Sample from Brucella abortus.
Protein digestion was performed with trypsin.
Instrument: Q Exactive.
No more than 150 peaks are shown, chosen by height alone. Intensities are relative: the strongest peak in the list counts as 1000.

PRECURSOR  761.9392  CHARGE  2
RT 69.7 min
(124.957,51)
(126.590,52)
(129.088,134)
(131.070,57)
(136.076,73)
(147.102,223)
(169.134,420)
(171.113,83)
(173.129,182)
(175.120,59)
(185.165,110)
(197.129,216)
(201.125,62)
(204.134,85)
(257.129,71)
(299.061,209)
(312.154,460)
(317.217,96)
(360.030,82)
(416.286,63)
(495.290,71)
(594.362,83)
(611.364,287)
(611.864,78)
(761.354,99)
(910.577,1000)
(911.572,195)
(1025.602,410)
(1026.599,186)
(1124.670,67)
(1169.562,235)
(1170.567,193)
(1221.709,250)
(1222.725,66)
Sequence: IGMPVDPGNLLVLGK (very high)
Modifications: none
Formula: C69H119N17O19S
Mass error: +3.3 ppm
Cleavages seen: 8 of 14
Measured neutral mass: 1521.864 Da
Assigned peaks: 910.577 y9, 312.154 int. PVD, 169.134 int. PV-CO, 1025.602 y10, 611.364 y12^2, 1221.709 y12, 197.129 int. PV, 1026.599 y10 M+1, 317.217 y3, 204.134 y2, 594.362 int. PGNLLV, 171.113 b2, 611.864 y12^2 M+1, 495.290 int. PGNLL, 1124.670 y11, 416.286 y4